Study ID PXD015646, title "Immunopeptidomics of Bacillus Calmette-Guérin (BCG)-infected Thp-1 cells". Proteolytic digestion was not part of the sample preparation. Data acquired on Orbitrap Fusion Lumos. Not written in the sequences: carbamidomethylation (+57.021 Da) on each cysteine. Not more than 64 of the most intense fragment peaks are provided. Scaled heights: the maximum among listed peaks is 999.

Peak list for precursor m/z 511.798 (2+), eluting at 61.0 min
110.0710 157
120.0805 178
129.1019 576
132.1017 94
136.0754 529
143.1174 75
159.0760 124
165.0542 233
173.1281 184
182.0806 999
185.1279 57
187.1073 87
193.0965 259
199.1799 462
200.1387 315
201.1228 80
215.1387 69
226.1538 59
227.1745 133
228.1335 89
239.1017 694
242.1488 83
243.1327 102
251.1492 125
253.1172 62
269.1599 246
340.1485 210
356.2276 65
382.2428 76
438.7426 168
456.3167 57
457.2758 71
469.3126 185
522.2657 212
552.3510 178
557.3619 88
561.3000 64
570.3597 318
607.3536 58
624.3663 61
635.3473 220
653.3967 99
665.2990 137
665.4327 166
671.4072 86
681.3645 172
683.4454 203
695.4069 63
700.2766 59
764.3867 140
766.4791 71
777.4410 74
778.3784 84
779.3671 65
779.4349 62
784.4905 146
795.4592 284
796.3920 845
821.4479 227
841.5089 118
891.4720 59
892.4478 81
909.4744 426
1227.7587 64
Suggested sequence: NLKITITGY
ID confidence: 99%
Mods: none
Chemical formula: C47H79N11O14
Calculated monoisotopic mass: 1021.5808 Da
Share of listed intensity explained: 40%
Bond coverage: 7 of 8
Precursor neutral mass: 1021.581 Da
Order taken from the database: N1-L2
Fragment ions: 136.08 Y immonium | 182.08 y1+ | 200.14 a2+ | 226.15 b4-H2O++ | 228.13 b2+ | 239.10 y2+ | 340.15 y3+ | 356.23 b3+ | 456.32 int LKIT | 469.31 b4+ | 552.35 b5-H2O+ | 570.36 b5+ | 665.43 b6-H2O+ | 683.45 b6+ | 766.48 b7-H2O+ | 777.44 y7-H2O+ | 784.49 b7+ | 795.46 y7+ | 841.51 b8+